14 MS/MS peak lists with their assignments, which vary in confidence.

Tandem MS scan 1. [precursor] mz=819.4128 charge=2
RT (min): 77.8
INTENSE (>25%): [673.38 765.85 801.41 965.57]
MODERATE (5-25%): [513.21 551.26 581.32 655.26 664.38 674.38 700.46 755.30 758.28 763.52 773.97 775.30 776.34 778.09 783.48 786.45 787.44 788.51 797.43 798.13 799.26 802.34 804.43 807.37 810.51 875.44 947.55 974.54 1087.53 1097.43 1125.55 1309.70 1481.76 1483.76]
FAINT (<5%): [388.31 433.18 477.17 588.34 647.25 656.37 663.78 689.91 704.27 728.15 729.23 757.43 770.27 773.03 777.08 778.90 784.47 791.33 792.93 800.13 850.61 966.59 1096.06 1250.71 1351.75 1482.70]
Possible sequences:
#1 (+229.16)-GTYLVSDC(+57.02)PSPGR: 0.99
Fragment assignments: 388.31: b2 | 513.21: y5 | 551.26: b3 | 664.38: b4 | 673.38: y6 | 674.38: y6 isotope | 763.52: b5 | 810.51: p-H2O 2+ | 850.61: b6 | 875.44: y8 | 947.55: b7-H2O | 965.57: b7 | 966.59: b7 isotope | 974.54: y9 | 1087.53: y10 | 1125.55: b8 | 1250.71: y11 | 1309.70: b10 | 1351.75: y12

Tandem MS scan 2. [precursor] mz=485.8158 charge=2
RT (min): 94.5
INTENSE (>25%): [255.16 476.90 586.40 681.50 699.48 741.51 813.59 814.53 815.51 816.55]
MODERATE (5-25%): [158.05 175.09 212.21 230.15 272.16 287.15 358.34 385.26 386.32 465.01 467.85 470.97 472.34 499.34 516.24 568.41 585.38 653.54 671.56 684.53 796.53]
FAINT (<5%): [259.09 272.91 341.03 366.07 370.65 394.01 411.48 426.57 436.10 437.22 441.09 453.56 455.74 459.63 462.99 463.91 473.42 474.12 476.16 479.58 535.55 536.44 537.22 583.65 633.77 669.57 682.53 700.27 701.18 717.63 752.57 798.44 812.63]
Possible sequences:
#1 (+229.16)-GVIISPR: 0.55
#2 (+229.16)-GVISIPR: 0.40
Fragment assignments, taking the likeliest candidate: 158.05: y1-NH3 | 175.09: y1 | 255.16: y2-NH3 | 272.16: y2 | 287.15: b1 | 358.34: a2 | 386.32: b2 | 472.34: y4 | 473.42: y4 isotope | 476.90: p-H2O 2+ | 499.34: b3 | 568.41: y5-NH3 | 585.38: y5 | 681.50: b5-H2O | 682.53: b5-H2O isotope | 684.53: y6 | 699.48: b5 | 796.53: b6

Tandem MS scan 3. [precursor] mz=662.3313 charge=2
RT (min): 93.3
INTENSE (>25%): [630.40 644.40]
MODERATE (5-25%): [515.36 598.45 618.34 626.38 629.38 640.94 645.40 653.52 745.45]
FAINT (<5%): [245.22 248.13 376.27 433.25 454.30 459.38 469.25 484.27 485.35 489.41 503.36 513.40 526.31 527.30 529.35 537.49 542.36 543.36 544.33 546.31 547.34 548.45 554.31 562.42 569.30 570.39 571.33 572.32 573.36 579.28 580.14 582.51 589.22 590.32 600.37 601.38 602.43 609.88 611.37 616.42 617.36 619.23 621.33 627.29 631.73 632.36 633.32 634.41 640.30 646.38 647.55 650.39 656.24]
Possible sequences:
#1 (+229.16)-GTLEDM(+15.99)AWR: 0.50
Fragment assignments: 579.28: y4 | 580.14: y4 isotope | 630.40: b4 | 653.52: p-H2O 2+ | 745.45: b5

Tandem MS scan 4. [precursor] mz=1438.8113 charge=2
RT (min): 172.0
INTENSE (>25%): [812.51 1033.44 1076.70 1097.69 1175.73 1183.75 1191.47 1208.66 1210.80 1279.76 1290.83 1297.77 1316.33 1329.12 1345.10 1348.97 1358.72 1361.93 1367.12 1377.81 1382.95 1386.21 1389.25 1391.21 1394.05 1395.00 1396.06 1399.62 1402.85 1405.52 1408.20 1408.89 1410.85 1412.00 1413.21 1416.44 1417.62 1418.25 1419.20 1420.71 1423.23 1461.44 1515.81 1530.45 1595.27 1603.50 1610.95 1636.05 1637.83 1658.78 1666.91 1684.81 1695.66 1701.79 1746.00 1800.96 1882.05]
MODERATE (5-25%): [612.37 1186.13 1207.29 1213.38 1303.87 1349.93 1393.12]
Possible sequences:
#1 (+229.16)-ATPLSPTVTLSMSADVPLVVEYK(+229.16): 0.90
Fragment assignments: 612.37: b4 | 1076.70: y7 | 1097.69: b9 | 1175.73: y8 | 1210.80: b10 | 1279.76: b11-H2O or y22-H2O 2+ | 1290.83: y9 | 1297.77: b11 | 1361.93: y10 | 1515.81: b13 | 1666.91: y13 | 1701.79: b15 | 1800.96: b16

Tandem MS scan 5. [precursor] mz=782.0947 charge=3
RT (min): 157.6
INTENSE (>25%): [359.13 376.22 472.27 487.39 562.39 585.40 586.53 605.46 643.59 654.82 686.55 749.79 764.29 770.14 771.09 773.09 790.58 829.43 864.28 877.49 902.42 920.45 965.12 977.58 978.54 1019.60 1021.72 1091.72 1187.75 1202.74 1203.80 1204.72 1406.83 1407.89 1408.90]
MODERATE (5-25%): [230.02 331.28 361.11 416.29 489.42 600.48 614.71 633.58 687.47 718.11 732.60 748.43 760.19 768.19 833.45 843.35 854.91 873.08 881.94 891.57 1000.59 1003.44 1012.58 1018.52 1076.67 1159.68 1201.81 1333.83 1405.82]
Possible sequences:
#1 (+229.16)-NLISNLQQSVDDTSLAIQR: 0.90
Fragment assignments: 416.29: y3 | 487.39: y4 | 600.48: y5 | 605.46: b9-H2O 2+ | 614.71: b9 2+ | 770.14: b12-H2O 2+ | 829.43: b13 2+ | 864.28: b14-H2O 2+ | 873.08: b14 2+ | 965.12: b16 2+ | 1012.58: b7 | 1018.52: y9 | 1021.72: b17 2+ | 1076.67: b18-H2O 2+ | 1204.72: y11

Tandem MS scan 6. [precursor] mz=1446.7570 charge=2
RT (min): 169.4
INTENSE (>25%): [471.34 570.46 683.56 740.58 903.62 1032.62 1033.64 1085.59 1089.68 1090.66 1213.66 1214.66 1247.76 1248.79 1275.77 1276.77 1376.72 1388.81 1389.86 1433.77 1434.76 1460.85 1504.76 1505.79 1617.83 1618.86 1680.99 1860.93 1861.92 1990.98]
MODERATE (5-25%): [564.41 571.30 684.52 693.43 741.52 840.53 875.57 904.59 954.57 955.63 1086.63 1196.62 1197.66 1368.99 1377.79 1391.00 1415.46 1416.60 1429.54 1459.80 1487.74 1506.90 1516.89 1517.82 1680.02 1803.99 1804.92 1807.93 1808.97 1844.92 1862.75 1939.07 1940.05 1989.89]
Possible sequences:
#1 (+229.16)-GALVLGYEGWLAGYQMNFETSK(+229.16): 0.99
Fragment assignments: 471.34: b3 | 564.41: y3 | 570.46: b4 | 571.30: b4 isotope | 683.56: b5 | 684.52: b5 isotope | 693.43: y4 | 740.58: b6 | 741.52: b6 isotope | 840.53: y5 | 875.57: a7 | 903.62: b7 | 904.59: b7 isotope | 954.57: y6 | 955.63: y6 isotope | 1032.62: b8 | 1033.64: b8 isotope | 1085.59: y7 | 1086.63: y7 isotope | 1089.68: b9 | 1090.66: b9 isotope | 1196.62: y8-NH3 | 1197.66: y8-NH3 isotope | 1213.66: y8 | 1214.66: y8 isotope | 1247.76: a10 | 1275.77: b10 | 1276.77: b10 isotope | 1376.72: y9 | 1377.79: y9 isotope | 1388.81: b11 | 1389.86: b11 isotope | 1433.77: y10 | 1434.76: y10 isotope | 1459.80: b12 | 1487.74: y11-NH3 | 1504.76: y11 | 1505.79: y11 isotope | 1516.89: b13 | 1517.82: b13 isotope | 1617.83: y12 | 1618.86: y12 isotope | 1680.02: b14 | 1803.99: y13 | 1807.93: b15 | 1860.93: y14 | 1939.07: b16 | 1940.05: b16 isotope | 1989.89: y15

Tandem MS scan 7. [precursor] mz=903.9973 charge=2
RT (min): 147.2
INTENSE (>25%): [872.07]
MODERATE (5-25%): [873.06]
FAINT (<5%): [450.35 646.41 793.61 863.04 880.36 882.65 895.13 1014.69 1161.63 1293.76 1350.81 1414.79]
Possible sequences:
#1 (+229.16)-YGPVFSFTM(+15.99)VGK(+229.16): 0.90
Fragment assignments: 450.35: b2 | 646.41: b4 | 793.61: b5

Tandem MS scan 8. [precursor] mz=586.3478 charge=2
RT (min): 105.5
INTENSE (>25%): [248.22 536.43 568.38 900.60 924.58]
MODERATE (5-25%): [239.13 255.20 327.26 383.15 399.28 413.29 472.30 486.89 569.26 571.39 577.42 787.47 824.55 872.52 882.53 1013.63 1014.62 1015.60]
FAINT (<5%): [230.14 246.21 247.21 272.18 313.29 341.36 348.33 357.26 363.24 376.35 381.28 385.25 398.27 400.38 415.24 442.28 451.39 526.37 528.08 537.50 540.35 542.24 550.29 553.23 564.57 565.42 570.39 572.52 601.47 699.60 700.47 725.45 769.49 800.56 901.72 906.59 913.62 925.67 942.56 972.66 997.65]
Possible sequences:
#1 (+229.16)-ELESLVPR: 0.65
#2 (+229.16)-ELESVLPR: 0.25
Fragment assignments, taking the likeliest candidate: 255.20: y2-NH3 | 272.18: y2 | 472.30: b2 | 571.39: y5 | 572.52: y5 isotope | 577.42: p-H2O 2+ | 601.47: b3 | 700.47: y6 | 872.52: a6 | 882.53: b6-H2O | 900.60: b6 | 901.72: b6 isotope | 997.65: b7

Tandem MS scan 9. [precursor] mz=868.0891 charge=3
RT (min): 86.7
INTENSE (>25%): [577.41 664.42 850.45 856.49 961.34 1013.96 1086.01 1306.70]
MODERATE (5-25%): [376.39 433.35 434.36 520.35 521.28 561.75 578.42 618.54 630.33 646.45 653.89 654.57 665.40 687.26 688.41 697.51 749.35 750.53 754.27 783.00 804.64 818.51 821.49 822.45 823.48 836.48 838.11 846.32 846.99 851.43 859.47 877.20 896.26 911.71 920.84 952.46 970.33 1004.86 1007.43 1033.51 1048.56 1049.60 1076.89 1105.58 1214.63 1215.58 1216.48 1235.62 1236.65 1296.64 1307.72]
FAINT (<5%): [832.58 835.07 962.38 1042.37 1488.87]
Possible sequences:
#1 (+229.16)-TYANAEQDLASEDDSVSGSGK(+229.16): 0.99
Fragment assignments: 376.39: y1 | 433.35: y2 | 434.36: y2 isotope | 520.35: y3 | 521.28: y3 isotope | 577.41: y4 | 578.42: y4 isotope | 618.54: b9 2+ | 646.45: y5-H2O | 653.89: b10 2+ | 664.42: y5 | 665.40: y5 isotope | 688.41: b11-H2O 2+ | 697.51: b11 2+ | 832.58: y7-H2O | 850.45: y7 | 851.43: y7 isotope | 877.20: b14 2+ | 911.71: b15-H2O 2+ | 920.84: b15 2+ | 961.34: b16-H2O 2+ | 970.33: b16 2+ | 1007.43: b7 | 1013.96: b17 2+ | 1235.62: b9 | 1296.64: y11 | 1306.70: b10 | 1307.72: b10 isotope

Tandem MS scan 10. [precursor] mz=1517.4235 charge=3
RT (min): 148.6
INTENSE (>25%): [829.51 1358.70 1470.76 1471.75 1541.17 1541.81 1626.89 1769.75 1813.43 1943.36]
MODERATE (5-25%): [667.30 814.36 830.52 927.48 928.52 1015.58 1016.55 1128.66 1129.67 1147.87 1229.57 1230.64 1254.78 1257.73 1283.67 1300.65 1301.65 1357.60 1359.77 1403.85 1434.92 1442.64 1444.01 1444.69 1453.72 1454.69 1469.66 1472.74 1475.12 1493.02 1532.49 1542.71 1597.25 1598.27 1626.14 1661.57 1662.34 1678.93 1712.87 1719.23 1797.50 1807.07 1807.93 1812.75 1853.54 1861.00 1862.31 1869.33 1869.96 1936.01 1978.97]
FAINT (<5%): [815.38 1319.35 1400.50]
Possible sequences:
#1 (+42.01)-SHNSQAFLSTNAGLPPSYETIK(+229.16)EEYGVTELGEPSNSAVVR: 0.90
Fragment assignments: 667.30: b6 | 814.36: b7 | 815.38: b7 isotope | 829.51: y8 | 830.52: y8 isotope | 927.48: b8 | 928.52: b8 isotope | 1015.58: y10 | 1016.55: y10 isotope | 1128.66: y11 | 1229.57: b11 | 1230.64: b11 isotope | 1257.73: y12 | 1283.67: b12-NH3 | 1300.65: b12 | 1357.60: b13 | 1358.70: y13 | 1359.77: y13 isotope | 1400.50: y23 2+ | 1434.92: y24-H2O 2+ | 1444.01: y24 2+ | 1453.72: b14-NH3 | 1454.69: b14-NH3 isotope | 1470.76: b14 | 1471.75: b14 isotope | 1541.17: y26 2+ | 1597.25: y27 2+ or b27 2+ | 1626.14: y28 2+ | 1661.57: y29 2+ | 1807.07: y17 | 1807.93: y17 isotope | 1812.75: y32 2+ | 1869.33: y33 2+ | 1936.01: y18

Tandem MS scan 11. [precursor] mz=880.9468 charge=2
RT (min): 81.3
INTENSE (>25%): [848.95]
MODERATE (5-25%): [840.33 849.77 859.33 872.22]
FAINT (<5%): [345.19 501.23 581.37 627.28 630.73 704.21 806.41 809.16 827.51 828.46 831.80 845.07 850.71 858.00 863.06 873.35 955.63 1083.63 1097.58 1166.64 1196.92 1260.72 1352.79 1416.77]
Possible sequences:
#1 (+229.16)-DSVM(+15.99)QQNLVYYR: 0.90
Fragment assignments: 806.41: b5 | 872.22: p-H2O 2+ | 1260.72: b9

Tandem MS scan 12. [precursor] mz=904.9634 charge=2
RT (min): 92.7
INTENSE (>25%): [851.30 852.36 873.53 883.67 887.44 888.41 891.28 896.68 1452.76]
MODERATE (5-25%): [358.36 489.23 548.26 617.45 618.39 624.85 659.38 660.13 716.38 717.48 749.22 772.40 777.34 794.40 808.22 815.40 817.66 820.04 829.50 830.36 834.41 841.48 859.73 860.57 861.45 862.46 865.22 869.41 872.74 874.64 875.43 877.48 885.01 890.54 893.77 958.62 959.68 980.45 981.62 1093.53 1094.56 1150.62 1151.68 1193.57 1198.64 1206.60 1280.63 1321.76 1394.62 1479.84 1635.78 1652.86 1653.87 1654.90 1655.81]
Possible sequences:
#1 (+229.16)-QMQVLESC(+57.02)TATVGR: 0.90
Fragment assignments: 358.36: b1 | 489.23: b2 | 617.45: b3 | 716.38: b4 | 829.50: b5 | 834.41: y8-NH3 | 851.30: y8 | 958.62: b6 | 980.45: y9 | 1093.53: y10

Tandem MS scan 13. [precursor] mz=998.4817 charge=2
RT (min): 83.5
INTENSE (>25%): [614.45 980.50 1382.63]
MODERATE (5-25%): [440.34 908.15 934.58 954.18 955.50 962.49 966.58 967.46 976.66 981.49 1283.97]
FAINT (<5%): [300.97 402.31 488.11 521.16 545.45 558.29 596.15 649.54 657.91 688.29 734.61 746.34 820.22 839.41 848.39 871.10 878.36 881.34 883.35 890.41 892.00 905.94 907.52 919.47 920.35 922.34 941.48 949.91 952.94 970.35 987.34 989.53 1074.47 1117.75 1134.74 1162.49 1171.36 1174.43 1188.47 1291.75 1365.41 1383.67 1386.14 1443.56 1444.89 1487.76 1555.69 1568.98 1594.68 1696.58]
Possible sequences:
#1 (+229.16)-ATPDPPNPSGQC(+57.02)PIC(+57.02)R: 0.99
Fragment assignments: 402.31: b2 | 545.45: y4 | 614.45: b4 | 688.29: y5-NH3 | 848.39: y15 2+ | 890.41: y7 | 922.34: b7 | 989.53: p-H2O 2+ | 1074.47: y9 | 1188.47: y10 | 1291.75: b11 | 1382.63: y12 | 1383.67: y12 isotope | 1594.68: y14

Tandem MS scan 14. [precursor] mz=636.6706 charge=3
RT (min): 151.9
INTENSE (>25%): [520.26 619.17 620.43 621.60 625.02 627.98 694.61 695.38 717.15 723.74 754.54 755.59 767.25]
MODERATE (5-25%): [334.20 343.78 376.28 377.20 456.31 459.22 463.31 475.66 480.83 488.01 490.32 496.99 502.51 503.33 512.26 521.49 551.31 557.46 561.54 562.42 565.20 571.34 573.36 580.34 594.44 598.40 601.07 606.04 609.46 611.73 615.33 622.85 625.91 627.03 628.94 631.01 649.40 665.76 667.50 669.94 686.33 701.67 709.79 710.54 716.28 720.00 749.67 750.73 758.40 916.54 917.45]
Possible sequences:
#1 (+229.16)-YGTFM(+15.99)APDLFGSK(+229.16): 0.90
Fragment assignments: 334.20: y4 2+ | 376.28: y1 | 377.20: y1 isotope | 463.31: y2 | 496.99: y7 2+ | 520.26: y3 | 551.31: b3 | 606.04: y9 2+ | 621.60: b9 2+ | 631.01: p-H2O 3+ | 649.40: y4-H2O | 667.50: y4 | 694.61: b10 2+ | 723.74: b11 2+ | 916.54: b6

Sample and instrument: The sample material stems from Mus musculus. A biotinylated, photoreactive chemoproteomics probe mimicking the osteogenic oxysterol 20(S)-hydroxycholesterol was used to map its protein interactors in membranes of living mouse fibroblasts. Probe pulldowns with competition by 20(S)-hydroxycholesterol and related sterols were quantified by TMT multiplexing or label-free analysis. Conditions of this sample: strain: NIH3T3; material: cell lysate; extract: biotinylated 20(S)-hydroxycholesterol probe pulldown; method: TMT6plex labelling, real-time search. The digesting enzyme was trypsin. MS/MS fragmentation: CID. MS2 resolution: low (0.5 m/z tolerance).